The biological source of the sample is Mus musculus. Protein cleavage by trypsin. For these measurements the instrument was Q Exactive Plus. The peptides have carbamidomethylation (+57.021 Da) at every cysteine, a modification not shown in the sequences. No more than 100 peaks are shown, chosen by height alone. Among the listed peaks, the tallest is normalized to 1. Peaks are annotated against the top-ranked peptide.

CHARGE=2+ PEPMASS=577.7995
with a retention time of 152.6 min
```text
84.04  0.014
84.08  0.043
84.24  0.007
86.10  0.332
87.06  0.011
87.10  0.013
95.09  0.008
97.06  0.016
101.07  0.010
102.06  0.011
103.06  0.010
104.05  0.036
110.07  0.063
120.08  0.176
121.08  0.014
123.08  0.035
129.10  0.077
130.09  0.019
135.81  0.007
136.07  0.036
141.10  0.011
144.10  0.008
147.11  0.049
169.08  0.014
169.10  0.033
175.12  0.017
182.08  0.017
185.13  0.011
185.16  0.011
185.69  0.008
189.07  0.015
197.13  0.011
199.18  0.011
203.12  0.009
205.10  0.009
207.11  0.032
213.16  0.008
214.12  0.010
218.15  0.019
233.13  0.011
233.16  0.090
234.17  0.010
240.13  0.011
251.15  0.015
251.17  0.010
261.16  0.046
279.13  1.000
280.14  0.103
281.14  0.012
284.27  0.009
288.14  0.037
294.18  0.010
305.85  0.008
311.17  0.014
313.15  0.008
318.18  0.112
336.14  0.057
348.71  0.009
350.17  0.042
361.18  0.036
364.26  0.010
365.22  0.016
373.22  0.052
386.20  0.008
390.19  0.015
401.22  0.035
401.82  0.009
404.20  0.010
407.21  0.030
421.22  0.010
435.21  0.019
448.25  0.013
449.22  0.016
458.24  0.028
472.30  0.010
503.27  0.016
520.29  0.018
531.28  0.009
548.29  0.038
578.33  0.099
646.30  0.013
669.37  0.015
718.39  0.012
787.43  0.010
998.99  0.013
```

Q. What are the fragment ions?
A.
ion	m/z
immonium L/I	86.10
immonium L/I+i	87.10
immonium M	104.05
immonium F	120.08
immonium F+i	121.08
immonium Y	136.07
int. AP-CO	141.10
int. AP	169.10
y1	182.08
int. VL-CO	185.16
int. GM	189.07
int. FG	205.10
int. VL	213.16
a2	233.16
a2+i	234.17
b2	261.16
y2	279.13
y2+i	280.14
y2+2i	281.14
int. GMV	288.14
int. GSAP	313.15
b3	318.18
int. FGM	336.14
y3	350.17
int. GMVL	401.22
a4	421.22
int. FGMV	435.21
b4	449.22
a5	520.29
b5	548.29
b7	718.39

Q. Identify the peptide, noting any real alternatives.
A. LFGMVLGSAPY - 99%